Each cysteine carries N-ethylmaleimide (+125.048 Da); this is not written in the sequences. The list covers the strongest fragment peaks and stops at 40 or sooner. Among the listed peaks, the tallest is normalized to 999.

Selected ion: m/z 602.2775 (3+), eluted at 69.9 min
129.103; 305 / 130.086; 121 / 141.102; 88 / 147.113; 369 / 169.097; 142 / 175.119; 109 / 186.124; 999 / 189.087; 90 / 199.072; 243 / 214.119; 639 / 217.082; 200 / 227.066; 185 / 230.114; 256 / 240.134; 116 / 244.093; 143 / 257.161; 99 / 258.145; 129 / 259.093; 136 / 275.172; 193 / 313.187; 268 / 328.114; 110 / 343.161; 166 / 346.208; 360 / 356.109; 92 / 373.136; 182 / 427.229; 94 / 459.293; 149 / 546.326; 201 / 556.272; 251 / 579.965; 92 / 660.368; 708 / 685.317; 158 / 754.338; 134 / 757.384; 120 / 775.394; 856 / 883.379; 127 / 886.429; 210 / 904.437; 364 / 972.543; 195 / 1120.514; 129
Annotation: 147.113 y1+ +K, 275.172 y2+ +Q, 346.208 y3+ +A, 459.293 y4+ +L, 546.326 y5+ +S, 660.368 y7+ +GG, 775.394 y8+ +D, 904.437 y9+ +E, 1120.514 y11+ +SE, 214.119 b2+ +NV, 313.187 b3+ +V, 427.229 b4+ +N, 556.272 b5+ +E, 685.317 b6+ +E, 129.103 y1-H2O+, 130.086 y1-NH3+, 257.161 y2-H2O+, 258.145 y2-NH3+, 757.384 y8-H2O+, 886.429 y9-H2O+, 754.338 b7-H2O+, 883.379 b8-H2O+, 186.124 a2+, 189.087 int ES-CO, 199.072 int ES-H2O, 217.082 int ES, 244.093 int NE, 259.093 int EE, 343.161 int VNE, 373.136 int NEE
Sequence: NVVNEESEEDGGSLAQK [firm, 99%]
Precursor error: -0.9 ppm
Matched intensity: 85%
Organism: Drosophila melanogaster
Precursor neutral mass: 1803.811 Da

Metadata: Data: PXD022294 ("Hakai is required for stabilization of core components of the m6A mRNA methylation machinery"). Sample from Drosophila melanogaster. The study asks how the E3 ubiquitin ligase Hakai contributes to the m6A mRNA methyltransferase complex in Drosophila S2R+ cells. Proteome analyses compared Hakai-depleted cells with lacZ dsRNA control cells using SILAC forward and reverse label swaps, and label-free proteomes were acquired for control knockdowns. The proteins had been digested by trypsin. The spectra come from Q Exactive Plus, and fragmentation was by HCD.